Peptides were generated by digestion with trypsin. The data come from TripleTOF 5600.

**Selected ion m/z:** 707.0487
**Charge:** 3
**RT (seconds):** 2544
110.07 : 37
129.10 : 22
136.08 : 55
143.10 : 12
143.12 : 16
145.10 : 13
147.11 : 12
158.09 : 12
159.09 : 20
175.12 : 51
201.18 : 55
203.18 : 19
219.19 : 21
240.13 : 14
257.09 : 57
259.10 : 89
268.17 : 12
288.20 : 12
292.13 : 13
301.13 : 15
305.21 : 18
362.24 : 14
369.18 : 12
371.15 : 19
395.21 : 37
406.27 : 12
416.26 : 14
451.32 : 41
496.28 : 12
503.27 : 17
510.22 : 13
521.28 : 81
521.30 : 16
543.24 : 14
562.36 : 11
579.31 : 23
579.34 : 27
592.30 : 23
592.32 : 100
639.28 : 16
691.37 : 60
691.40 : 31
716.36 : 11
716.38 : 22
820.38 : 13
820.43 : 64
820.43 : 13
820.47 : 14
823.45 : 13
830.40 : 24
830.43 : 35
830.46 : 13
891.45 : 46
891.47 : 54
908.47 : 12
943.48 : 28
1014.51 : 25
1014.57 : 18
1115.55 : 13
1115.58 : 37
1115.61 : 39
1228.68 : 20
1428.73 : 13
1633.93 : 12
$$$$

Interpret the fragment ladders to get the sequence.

The precursor, m/z 707.0487 with charge state 3+, has neutral mass 2118.124 Da.

Starting from water plus a proton (19.018), the y series reads from the C-terminus:
y1 175.12: +156.10 = R
y2 288.20: +113.08 = L/I
y3 416.26: +128.06 = Q
y4 579.34: +163.08 = Y
y5 716.38: +137.04 = H
y6 830.43: +114.05 = N
y8 1014.57: +184.14 = tentatively A + L/I, order unknown
Between the last y ion and the whole peptide (MH+): 1104.56 = an unassigned stretch

b ladder from the N-terminus, baseline proton = 1.007:
b2 521.28: +520.27 = tentatively D + T, or E + S, after taking off the terminal +304.21, order unknown
b3 592.32: +71.04 = A
b4 691.40: +99.08 = V
b5 820.43: +129.03 = E
b6 891.47: +71.04 = A

From b 891.47, y 1014.57 and the neutral mass: 214.10 = tentatively D + V, order unknown

Reading, N- to C-terminus: [gap 520.27]AVEA[gap 214.10][gap 184.14]NHYQLR (unresolved stretches are given as masses). L is written for L/I.

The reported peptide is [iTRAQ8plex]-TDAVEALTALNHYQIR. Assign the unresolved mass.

520.27: [iTRAQ8plex]-TD, 520.280 by calculation
214.10: LT, 214.132 by calculation
184.14: AL, 184.121 by calculation
Its calculated mass is 2118.138 Da, and the precursor gives 2118.124.

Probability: 0.99
Labelled peaks:
| m/z | ion |
|---|---|
| 175.12 | y1+ |
| 288.20 | y2+ |
| 416.26 | y3+ |
| 579.34 | y4+ |
| 716.38 | y5+ |
| 830.43 | y6+ |
| 1014.57 | y8+ |
| 1115.58 | y9+ |
| 1228.68 | y10+ |
| 521.28 | b2+ |
| 592.32 | b3+ |
| 691.40 | b4+ |
| 820.43 | b5+ |
| 891.47 | b6+ |
| 158.09 | y1-NH3+ |
| 503.27 | b2-H2O+ |
| 110.07 | H immonium |
| 136.08 | Y immonium |